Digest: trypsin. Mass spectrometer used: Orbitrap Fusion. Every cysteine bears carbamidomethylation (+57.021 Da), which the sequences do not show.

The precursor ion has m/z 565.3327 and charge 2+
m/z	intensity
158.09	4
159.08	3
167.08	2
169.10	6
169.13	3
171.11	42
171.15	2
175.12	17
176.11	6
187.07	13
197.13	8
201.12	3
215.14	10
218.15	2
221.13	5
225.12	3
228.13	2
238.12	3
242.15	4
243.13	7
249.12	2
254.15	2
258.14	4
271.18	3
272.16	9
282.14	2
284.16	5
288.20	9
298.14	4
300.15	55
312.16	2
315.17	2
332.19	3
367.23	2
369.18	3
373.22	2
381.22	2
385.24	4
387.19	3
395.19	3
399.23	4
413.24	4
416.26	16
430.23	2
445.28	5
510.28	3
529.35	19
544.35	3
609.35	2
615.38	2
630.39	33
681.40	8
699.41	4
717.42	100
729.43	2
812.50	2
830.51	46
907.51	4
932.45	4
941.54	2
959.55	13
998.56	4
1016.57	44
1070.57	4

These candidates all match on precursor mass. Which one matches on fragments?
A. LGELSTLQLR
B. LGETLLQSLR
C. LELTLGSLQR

A (LGELSTLQLR). Matched b and y ions by option: 12 for A, 7 for B and 4 for C.

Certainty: high
Peak labels: y1 = 175.12, y2 = 288.20, y3 = 416.26, y4 = 529.35, y5 = 630.39, y6 = 717.42, y7 = 830.51, y8 = 959.55, y9 = 1016.57, b2 = 171.11, b3 = 300.15, b4 = 413.24, y1-NH3 = 158.09, y2-NH3 = 271.18, y3-NH3 = 399.23, y6-H2O = 699.41, y7-H2O = 812.50, y8-H2O = 941.54, y9-H2O = 998.56, b3-H2O = 282.14, a3 = 272.16, a4 = 385.24, int. GE-CO = 159.08, int. GE = 187.07, int. TL-H2O = 197.13, int. LS = 201.12, int. TL = 215.14, int. EL-H2O = 225.12, int. LQ = 242.15, int. EL = 243.13, int. GELS = 387.19, int. STLQ = 430.23
Another precursor seems to contribute: FTPSAPAEYNAVLNAK [z=3] - y2 = 218.15, b2 = 249.12, y3 = 332.19, y4 = 445.28, y5 = 544.35, y6 = 615.38, y7 = 729.43